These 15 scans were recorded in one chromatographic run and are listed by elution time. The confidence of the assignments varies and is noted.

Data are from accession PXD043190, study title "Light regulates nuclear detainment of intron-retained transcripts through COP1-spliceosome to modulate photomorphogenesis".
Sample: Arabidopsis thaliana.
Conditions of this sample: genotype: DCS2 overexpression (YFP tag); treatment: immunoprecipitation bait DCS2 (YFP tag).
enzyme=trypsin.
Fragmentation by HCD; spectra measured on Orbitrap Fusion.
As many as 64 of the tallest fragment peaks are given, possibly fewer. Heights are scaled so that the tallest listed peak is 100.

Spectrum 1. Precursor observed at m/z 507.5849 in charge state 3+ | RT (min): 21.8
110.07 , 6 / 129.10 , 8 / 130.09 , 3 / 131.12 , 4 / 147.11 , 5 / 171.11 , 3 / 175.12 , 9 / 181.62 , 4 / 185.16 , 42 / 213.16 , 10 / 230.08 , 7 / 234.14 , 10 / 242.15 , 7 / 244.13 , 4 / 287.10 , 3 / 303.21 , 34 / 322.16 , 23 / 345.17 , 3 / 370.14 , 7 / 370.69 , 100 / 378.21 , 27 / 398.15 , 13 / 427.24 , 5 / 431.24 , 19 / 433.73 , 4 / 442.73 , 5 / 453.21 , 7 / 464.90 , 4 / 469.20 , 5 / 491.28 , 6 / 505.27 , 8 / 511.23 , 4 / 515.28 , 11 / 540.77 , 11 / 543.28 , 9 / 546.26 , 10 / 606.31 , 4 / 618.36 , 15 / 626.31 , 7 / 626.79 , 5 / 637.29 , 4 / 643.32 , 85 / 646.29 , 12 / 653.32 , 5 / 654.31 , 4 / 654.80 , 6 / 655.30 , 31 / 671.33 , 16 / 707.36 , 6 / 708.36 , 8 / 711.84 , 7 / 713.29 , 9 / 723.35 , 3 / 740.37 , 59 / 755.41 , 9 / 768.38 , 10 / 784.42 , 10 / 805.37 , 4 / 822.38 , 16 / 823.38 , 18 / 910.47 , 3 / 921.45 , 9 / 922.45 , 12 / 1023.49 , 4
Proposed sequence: VLGGDGTVDTDKESK, 99%
Mods: none; Mass error: -2.4 ppm; Observed mass: 1519.733 Da
Fragment annotation: 185.16 a2 | 822.38 y7 | 213.16 b2 | 234.14 y2 | 921.45 y8 | 129.10 y1-H2O | 707.36 y6 | 491.28 y4 | 654.80 y13²⁺ | 147.11 y1 | 606.31 y5 | 345.17 y3-H2O | 130.09 y1-NH3

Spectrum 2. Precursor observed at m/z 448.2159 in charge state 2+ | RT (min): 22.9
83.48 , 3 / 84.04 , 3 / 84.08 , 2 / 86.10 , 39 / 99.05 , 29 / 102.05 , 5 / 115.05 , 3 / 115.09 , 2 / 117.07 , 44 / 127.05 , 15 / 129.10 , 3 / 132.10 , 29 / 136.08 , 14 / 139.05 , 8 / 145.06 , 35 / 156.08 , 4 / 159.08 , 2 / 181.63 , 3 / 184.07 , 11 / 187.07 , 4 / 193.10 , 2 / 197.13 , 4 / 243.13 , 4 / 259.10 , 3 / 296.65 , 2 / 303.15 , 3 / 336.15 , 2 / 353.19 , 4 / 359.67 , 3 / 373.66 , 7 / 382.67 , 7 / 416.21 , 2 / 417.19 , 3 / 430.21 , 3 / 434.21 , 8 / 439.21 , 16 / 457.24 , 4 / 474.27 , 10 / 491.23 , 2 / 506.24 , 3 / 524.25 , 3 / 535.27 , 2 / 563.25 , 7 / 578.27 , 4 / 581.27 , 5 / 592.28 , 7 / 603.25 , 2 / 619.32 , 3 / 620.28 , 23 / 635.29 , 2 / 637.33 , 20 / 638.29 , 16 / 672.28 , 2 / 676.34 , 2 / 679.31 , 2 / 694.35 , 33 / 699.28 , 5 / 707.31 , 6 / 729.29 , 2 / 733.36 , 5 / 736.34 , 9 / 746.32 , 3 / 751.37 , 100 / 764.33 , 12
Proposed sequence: GSGGYRGEI, 99%
Mods: none; Mass error: -2.6 ppm; Observed mass: 894.417 Da
Fragment annotation: 751.37 y7 | 117.07 a2 | 86.10 Imm-L/I | 145.06 b2 | 694.35 y6 | 132.10 y1 | 637.33 y5 | 439.21 prec-H2O²⁺ | 127.05 b2-H2O | 136.08 Imm-Y | 764.33 b8 | 184.07 b3-H2O | 474.27 y4 | 736.34 a8 | 434.21 int. GGYR | 373.66 b8-H2O²⁺ | 382.67 b8²⁺ | 733.36 y7-H2O | 102.05 Imm-E | 457.24 y4-NH3 | 187.07 int. GE | 243.13 y2-H2O | 578.27 b6 | 84.04 Imm-E-H2O | 619.32 y5-H2O | 115.05 int. GG | 746.32 b8-H2O | 259.10 b4 | 506.24 int. YRGE | 159.08 int. GE-CO | 676.34 y6-H2O | 635.29 b7

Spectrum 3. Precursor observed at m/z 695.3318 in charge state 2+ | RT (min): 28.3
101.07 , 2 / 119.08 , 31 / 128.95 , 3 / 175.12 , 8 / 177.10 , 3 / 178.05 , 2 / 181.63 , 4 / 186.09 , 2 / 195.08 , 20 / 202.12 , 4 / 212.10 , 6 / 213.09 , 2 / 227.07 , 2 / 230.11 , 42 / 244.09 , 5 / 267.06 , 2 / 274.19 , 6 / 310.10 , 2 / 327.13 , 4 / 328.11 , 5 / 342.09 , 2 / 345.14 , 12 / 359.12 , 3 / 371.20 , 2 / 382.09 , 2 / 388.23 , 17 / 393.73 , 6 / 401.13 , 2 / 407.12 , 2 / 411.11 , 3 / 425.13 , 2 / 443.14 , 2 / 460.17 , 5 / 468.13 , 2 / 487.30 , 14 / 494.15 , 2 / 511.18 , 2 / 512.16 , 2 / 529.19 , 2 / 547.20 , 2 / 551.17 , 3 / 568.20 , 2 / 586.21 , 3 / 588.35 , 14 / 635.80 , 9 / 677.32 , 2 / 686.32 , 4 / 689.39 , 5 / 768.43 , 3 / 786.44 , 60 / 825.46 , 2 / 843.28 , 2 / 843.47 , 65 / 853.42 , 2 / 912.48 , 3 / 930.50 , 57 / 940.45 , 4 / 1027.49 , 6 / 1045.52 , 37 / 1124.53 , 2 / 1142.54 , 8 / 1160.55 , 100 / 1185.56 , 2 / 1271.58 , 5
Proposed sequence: TQDDSGPTTVNVR, 99%
Mods: none; Mass error: -3.0 ppm; Observed mass: 1388.649 Da
Fragment annotation: 1160.55 y11 | 843.47 y8 | 786.44 y7 | 930.50 y9 | 230.11 b2 | 1045.52 y10 | 388.23 y3 | 588.35 y5 | 487.30 y4 | 345.14 b3 | 635.80 y12-H2O²⁺ | 175.12 y1 | 1142.54 y11-H2O | 212.10 b2-H2O | 393.73 y7²⁺ | 274.19 y2 | 460.17 b4 | 689.39 y6 | 244.09 int. QD | 328.11 b3-NH3 | 1271.58 y12-NH3 | 686.32 prec-H2O²⁺ | 327.13 b3-H2O | 202.12 a2 | 586.21 b6-H2O | 768.43 y7-H2O | 359.12 int. QDD | 213.09 b2-NH3 | 101.07 Imm-Q | 371.20 y3-NH3 | 529.19 b5-H2O | 547.20 b5 | 443.14 b4-NH3 | 825.46 y8-H2O

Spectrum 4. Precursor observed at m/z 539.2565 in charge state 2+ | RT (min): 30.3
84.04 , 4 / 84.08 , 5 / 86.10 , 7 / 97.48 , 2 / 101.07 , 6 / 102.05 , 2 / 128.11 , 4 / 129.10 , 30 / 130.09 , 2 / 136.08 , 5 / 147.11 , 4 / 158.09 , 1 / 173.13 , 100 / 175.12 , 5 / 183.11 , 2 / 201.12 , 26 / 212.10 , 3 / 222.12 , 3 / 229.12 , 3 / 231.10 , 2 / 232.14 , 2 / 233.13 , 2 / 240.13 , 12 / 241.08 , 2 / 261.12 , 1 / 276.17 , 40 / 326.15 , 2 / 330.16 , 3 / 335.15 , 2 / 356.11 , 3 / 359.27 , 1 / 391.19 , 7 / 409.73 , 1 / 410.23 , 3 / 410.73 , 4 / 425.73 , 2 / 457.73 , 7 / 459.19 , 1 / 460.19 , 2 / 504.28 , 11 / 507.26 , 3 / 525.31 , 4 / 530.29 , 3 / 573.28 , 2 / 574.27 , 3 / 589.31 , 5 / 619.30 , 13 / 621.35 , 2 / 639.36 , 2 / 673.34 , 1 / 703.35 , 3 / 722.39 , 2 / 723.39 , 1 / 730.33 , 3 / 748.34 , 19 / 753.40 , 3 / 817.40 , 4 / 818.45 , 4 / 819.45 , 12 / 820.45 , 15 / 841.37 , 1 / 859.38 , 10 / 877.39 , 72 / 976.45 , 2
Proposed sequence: TVEEDLDTR, 99%
Mods: none; Mass error: -0.1 ppm; Observed mass: 1076.498 Da
Fragment annotation: 173.13 a2 | 877.39 y7 | 276.17 y2 | 201.12 b2 | 748.34 y6 | 619.30 y5 | 504.28 y4 | 859.38 y7-H2O | 391.19 y3 | 86.10 Imm-L/I | 175.12 y1 | 84.04 Imm-E-H2O | 330.16 b3 | 229.12 int. VE | 730.33 y6-H2O | 976.45 y8 | 102.05 Imm-E | 183.11 b2-H2O | 158.09 y1-NH3

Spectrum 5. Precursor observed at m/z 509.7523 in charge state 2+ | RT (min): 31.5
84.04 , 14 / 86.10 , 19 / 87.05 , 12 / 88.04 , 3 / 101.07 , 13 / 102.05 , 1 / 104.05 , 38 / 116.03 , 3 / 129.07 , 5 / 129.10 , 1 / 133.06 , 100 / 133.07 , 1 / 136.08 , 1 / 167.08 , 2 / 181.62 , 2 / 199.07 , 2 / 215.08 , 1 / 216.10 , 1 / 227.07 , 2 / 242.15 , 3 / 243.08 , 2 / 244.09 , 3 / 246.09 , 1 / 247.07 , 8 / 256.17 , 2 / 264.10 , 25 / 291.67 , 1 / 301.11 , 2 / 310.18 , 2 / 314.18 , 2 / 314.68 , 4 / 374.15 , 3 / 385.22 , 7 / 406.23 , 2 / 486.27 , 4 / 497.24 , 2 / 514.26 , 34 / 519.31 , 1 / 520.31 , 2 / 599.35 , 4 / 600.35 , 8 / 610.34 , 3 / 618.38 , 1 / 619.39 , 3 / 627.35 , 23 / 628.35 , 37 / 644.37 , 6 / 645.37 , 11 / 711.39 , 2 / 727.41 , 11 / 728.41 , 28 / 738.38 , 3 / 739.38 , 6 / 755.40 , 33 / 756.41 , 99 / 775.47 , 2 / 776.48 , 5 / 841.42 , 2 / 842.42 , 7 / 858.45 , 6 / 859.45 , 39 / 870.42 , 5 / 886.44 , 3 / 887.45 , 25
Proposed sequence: RVEELQMN, 99%
Mods: none; Mass error: -1.3 ppm; Observed mass: 1017.490 Da
Fragment annotation: 133.06 y1 | 104.05 Imm-M | 514.26 b4 | 755.40 b6 | 264.10 y2 | 627.35 b5 | 86.10 Imm-L/I | 84.04 Imm-E-H2O | 101.07 Imm-Q | 87.05 Imm-N | 727.41 a6 | 247.07 y2-NH3 | 385.22 b3 | 858.45 a7 | 599.35 a5 | 486.27 a4 | 886.44 b7 | 242.15 int. LQ | 116.03 y1-NH3 | 374.15 y3-H2O | 738.38 b6-NH3 | 314.18 b5²⁺ | 256.17 b2 | 246.09 y2-H2O | 102.05 Imm-E

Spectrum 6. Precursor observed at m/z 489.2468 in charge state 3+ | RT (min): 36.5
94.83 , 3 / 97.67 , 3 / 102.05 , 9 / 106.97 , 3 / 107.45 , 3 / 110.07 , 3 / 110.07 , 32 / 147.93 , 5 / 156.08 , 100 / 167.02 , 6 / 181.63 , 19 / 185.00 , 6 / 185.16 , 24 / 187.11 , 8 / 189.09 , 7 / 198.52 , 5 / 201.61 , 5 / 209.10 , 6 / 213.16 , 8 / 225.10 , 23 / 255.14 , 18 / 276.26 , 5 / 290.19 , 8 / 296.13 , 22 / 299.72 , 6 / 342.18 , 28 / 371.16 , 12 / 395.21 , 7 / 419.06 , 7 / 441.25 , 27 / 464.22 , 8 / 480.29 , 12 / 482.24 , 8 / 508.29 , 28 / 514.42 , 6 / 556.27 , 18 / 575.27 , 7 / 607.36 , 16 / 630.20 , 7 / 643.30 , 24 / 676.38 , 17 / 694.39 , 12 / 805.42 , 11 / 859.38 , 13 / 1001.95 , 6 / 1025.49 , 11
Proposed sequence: VLSHAVSESDVSVH, 99%
Mods: none; Mass error: -1.6 ppm; Observed mass: 1464.719 Da
Fragment annotation: 156.08 y1 | 110.07 Imm-H | 508.29 b5 | 342.18 y3 | 441.25 y4 | 185.16 a2 | 643.30 y6 | 225.10 int. SH | 296.13 int. SHA | 255.14 y2 | 556.27 y5 | 676.38 b7-H2O | 607.36 b6 | 859.38 y8 | 694.39 b7 | 480.29 a5 | 805.42 b8-H2O | 1025.49 b10 | 102.05 Imm-E | 187.11 int. VS | 213.16 b2 | 395.21 int. SHAV | 209.10 int. HA

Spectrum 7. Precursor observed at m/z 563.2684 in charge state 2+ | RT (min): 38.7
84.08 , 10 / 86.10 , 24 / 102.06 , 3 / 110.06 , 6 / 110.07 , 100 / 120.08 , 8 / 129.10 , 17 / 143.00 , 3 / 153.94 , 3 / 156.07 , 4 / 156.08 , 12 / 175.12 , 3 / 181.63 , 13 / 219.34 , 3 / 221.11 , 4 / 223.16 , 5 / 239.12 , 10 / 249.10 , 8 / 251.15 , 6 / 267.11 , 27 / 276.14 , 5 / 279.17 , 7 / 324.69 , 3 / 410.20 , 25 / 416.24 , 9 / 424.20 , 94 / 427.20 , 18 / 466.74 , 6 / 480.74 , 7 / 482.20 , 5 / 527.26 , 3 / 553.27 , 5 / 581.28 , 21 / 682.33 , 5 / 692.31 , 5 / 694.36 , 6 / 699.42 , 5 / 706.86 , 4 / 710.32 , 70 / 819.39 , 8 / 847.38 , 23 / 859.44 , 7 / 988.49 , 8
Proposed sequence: HESQVEHIF, 99%
Mods: none; Mass error: -2.5 ppm; Observed mass: 1124.522 Da
Fragment annotation: 110.07 Imm-H | 424.20 b7²⁺ | 710.32 b6 | 267.11 b2 | 86.10 Imm-L/I | 847.38 b7 | 581.28 b5 | 239.12 a2 | 416.24 y3 | 249.10 b2-H2O | 819.39 a7 | 988.49 y8 | 120.08 Imm-F | 279.17 y2 | 859.44 y7 | 480.74 b8²⁺ | 251.15 int. HI | 223.16 int. HI-CO | 482.20 b4 | 682.33 a6 | 692.31 b6-H2O | 527.26 y4-H2O | 102.06 Imm-E

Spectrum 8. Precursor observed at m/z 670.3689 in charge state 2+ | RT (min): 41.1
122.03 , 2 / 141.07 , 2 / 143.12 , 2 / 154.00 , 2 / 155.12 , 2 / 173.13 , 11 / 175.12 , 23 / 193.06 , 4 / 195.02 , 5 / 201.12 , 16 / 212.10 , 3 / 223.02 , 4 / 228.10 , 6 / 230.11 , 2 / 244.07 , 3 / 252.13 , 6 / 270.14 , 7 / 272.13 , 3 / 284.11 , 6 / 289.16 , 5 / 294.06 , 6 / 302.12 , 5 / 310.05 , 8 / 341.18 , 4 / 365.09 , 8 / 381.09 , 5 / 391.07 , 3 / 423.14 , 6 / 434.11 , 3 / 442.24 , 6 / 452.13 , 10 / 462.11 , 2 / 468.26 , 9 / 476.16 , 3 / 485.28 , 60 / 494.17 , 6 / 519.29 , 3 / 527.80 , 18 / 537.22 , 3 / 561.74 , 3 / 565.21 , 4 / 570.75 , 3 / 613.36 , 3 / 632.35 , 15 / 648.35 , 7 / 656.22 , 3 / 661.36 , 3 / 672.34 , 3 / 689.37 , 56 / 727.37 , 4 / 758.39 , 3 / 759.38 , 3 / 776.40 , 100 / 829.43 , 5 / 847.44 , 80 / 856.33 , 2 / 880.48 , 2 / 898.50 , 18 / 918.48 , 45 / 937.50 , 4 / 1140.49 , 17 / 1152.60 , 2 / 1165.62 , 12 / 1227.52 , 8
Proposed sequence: AVDRPSTPLIDR, 80%
Observed mass: 1338.723 Da
Fragment annotation: 175.12 y1 | 898.50 y8 | 527.80 y9²⁺ | 1165.62 b11 | 442.24 b4 | 937.50 b9 | 727.37 b7 | 661.36 prec-H2O²⁺ | 272.13 y2-H2O | 613.36 y5 | 519.29 y9-NH3²⁺ | 1152.60 y10-NH3 | 143.12 a2 | 880.48 y8-H2O

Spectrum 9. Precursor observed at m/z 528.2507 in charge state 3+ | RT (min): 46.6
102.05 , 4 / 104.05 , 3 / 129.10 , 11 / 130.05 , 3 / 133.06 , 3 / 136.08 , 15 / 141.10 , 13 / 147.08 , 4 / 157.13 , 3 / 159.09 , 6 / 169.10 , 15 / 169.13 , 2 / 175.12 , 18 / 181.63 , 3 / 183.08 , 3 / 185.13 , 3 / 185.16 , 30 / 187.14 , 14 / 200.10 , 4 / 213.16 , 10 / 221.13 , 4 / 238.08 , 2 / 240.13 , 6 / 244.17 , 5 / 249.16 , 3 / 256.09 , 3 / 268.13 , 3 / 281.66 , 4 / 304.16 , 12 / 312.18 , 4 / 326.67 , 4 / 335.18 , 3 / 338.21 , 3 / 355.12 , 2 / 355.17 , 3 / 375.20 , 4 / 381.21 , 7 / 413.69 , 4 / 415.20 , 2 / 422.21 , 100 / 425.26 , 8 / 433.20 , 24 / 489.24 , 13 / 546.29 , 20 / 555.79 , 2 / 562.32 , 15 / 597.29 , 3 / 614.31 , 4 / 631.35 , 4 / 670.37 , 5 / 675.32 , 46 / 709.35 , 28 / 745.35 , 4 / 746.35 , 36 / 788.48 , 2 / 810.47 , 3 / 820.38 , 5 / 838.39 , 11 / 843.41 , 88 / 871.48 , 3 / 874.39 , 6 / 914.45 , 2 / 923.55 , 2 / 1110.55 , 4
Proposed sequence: LKEDQMEYIEER, 50%; or LKEDQMEYLEER, 50%
Leucine and isoleucine cannot be told apart here.
Observed mass: 1581.730 Da
Fragment annotation (first sequence): 709.35 y5 | 433.20 y3 | 546.29 y4 | 175.12 y1 | 136.08 Imm-Y | 304.16 y2 | 838.39 y6 | 874.39 b7 | 820.38 y6-H2O | 614.31 b5 | 745.35 b6 | 102.05 Imm-E | 355.17 y5²⁺ | 597.29 b5-NH3 | 104.05 Imm-M | 415.20 y3-H2O

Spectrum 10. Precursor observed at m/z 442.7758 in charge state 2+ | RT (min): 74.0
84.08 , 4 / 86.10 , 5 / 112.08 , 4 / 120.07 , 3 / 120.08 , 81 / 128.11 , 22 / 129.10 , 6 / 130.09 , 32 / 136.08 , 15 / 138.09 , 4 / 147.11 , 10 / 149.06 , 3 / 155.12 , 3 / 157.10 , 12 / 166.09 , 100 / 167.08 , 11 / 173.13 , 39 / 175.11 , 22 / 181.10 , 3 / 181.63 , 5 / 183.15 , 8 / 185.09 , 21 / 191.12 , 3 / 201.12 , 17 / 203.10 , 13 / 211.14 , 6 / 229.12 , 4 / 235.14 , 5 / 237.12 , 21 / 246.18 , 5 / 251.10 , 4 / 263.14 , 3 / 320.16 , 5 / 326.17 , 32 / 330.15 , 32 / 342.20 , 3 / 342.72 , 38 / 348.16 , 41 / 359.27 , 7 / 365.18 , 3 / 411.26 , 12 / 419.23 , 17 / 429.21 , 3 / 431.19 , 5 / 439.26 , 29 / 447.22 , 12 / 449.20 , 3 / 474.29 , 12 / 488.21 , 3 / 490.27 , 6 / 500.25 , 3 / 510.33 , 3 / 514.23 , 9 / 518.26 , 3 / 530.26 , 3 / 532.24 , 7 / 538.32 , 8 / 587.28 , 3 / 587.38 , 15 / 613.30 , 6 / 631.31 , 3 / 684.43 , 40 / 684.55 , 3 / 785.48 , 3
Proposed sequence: VTPLDLVK, 99%
Mods: none; Mass error: -0.9 ppm; Observed mass: 883.537 Da
Fragment annotation: 684.43 y6 | 173.13 a2 | 342.72 y6²⁺ | 130.09 y1-NH3 | 326.17 int. PLD | 439.26 int. PLDL | 201.12 b2 | 587.38 y5 | 474.29 y4 | 411.26 b4 | 147.11 y1 | 538.32 int. PLDLV | 359.27 y3 | 129.10 y1-H2O | 86.10 Imm-L/I | 246.18 y2 | 84.08 Imm-K-NH3 | 342.20 int. LDL | 785.48 y7

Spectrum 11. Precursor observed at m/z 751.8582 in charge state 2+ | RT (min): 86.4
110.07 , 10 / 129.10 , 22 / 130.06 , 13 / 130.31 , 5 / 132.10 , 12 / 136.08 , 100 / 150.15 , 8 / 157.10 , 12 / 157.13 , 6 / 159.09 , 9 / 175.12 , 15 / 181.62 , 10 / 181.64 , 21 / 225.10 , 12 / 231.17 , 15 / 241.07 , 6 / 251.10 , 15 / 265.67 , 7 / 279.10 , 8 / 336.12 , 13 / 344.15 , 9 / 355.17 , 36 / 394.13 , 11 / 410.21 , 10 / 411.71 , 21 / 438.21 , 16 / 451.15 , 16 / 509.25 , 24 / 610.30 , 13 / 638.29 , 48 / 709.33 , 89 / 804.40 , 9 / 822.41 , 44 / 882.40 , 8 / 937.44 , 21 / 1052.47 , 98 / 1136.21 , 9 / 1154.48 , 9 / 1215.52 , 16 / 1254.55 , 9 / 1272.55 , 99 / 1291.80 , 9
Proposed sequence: HSNVAEAIDDYGVL, 99%
Mods: none; Mass error: -2.0 ppm; Observed mass: 1501.702 Da
Fragment annotation: 136.08 Imm-Y | 1272.55 b12 | 1052.47 b10 | 709.33 b7 | 638.29 b6 | 822.41 b8 | 355.17 b7²⁺ | 509.25 b5 | 129.10 int. GV-CO | 411.71 b8²⁺ | 937.44 b9 | 438.21 b4 | 451.15 int. DDYG | 231.17 y2 | 251.10 int. DY-CO | 610.30 a6 | 336.12 int. DYG | 157.10 int. GV | 132.10 y1 | 225.10 b2 | 410.21 a4 | 110.07 Imm-H | 804.40 b8-H2O | 344.15 int. IDD | 1254.55 b12-H2O | 279.10 int. DY

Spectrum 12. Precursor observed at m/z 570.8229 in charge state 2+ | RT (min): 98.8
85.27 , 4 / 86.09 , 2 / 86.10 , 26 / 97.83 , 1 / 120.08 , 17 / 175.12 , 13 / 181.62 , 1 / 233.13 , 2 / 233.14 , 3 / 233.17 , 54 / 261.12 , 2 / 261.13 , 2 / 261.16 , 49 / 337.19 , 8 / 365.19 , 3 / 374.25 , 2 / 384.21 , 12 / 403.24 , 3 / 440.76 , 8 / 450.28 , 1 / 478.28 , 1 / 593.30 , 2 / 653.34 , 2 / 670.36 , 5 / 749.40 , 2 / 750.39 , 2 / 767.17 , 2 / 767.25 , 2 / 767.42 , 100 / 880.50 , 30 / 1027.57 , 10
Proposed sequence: IFLPD[Dehydrated]GLLDR, 85%
Mods: dehydration on D5; Mass error: -2.3 ppm; Observed mass: 1139.631 Da
Fragment annotation: 767.42 y7 | 233.17 a2 | 261.16 b2 | 880.50 y8 | 86.10 Imm-L/I | 120.08 Imm-F | 175.12 y1 | 384.21 y7²⁺ | 1027.57 y9 | 440.76 y8²⁺ | 670.36 y6 | 403.24 y3 | 365.19 int. LPD[Dehydrated]G | 750.39 y7-NH3 | 593.30 int. PD[Dehydrated]GLLD | 374.25 b3 | 749.40 y7-H2O | 653.34 y6-NH3 | 478.28 int. PD[Dehydrated]GLL

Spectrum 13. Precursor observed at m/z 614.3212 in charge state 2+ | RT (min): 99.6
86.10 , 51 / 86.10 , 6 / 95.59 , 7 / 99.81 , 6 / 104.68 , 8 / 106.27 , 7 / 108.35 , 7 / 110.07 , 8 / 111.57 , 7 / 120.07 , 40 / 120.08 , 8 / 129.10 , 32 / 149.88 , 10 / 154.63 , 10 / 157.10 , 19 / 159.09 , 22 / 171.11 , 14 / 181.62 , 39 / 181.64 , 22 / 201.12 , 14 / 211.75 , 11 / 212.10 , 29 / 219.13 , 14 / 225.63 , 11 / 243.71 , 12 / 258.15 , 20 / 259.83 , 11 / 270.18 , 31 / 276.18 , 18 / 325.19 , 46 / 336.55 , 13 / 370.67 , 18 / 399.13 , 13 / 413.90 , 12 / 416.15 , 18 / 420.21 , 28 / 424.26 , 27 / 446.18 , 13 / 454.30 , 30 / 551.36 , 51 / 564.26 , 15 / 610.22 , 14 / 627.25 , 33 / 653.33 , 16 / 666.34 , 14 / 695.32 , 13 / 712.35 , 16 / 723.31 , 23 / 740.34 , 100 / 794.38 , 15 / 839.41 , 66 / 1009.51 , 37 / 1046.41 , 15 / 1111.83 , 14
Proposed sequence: WGGDPNIVLGVT, 99%
Mods: none; Mass error: -1.4 ppm; Observed mass: 1226.628 Da
Fragment annotation: 740.34 b7 | 839.41 b8 | 86.10 Imm-L/I | 325.19 int. PNI | 120.07 y1 | 1009.51 b10 | 627.25 b6 | 270.18 int. VLG | 424.26 int. PNIV | 723.31 b7-NH3 | 159.09 Imm-W | 258.15 y3-H2O | 416.15 b4 | 201.12 y2-H2O | 219.13 y2 | 610.22 b6-NH3

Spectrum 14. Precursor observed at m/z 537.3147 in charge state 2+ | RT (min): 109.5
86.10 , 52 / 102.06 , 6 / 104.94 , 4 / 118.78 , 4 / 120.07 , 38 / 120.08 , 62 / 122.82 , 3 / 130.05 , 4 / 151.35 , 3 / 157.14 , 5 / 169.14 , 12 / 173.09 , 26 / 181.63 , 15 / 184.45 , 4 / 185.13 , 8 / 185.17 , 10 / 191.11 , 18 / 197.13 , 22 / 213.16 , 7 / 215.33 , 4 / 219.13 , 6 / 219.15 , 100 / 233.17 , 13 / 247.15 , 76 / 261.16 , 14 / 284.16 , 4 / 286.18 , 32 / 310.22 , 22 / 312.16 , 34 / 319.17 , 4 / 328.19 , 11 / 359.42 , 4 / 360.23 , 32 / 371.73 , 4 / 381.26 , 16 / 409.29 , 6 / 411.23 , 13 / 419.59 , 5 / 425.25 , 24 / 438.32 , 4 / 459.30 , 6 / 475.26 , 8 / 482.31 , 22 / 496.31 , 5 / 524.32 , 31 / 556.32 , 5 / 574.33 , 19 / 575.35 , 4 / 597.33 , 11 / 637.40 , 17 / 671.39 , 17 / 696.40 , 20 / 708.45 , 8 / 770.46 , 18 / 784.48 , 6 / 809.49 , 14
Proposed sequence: VFLVDPVLAT, 99%
Mods: none; Mass error: -1.9 ppm; Observed mass: 1072.615 Da
Fragment annotation: 219.15 a2 | 247.15 b2 | 120.08 Imm-F | 86.10 Imm-L/I | 120.07 y1 | 312.16 int. VDP | 286.18 y3-H2O | 360.23 b3 | 173.09 y2-H2O | 425.25 int. LVDP | 310.22 int. PVL | 197.13 int. PV | 482.31 y5-H2O | 696.40 y7-H2O | 574.33 b5 | 191.11 y2 | 770.46 b7 | 671.39 b6 | 381.26 int. PVLA | 261.16 int. FL | 809.49 y8-H2O | 411.23 int. VDPV | 233.17 int. FL-CO | 169.14 int. PV-CO | 328.19 int. LVD | 597.33 y6-H2O | 185.17 int. LV-CO | 475.26 int. FLVD | 185.13 int. LA | 213.16 int. LV | 102.06 y1-H2O | 459.30 b4 | 556.32 b5-H2O | 157.14 int. LA-CO

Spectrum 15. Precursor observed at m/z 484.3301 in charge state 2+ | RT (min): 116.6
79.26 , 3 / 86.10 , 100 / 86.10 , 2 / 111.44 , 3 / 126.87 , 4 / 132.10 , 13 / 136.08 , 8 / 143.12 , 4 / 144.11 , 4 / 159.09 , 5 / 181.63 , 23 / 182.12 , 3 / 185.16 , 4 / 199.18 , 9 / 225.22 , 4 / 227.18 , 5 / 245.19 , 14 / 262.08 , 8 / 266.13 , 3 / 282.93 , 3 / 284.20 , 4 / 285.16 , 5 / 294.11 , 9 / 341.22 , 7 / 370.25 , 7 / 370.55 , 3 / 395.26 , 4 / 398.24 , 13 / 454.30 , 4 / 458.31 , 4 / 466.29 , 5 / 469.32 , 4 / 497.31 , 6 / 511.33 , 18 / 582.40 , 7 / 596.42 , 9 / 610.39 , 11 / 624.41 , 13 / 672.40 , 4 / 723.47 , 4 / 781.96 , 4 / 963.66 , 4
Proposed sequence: ILGGIGIVIL, 99%
Mods: none; Mass error: -2.2 ppm; Observed mass: 966.646 Da
Fragment annotation: 86.10 Imm-L/I | 511.33 b6 | 245.19 y2 | 132.10 y1 | 624.41 b7 | 596.42 a7 | 199.18 a2 | 341.22 b4 | 285.16 int. GGIG | 227.18 b2 | 454.30 b5 | 284.20 b3 | 723.47 b8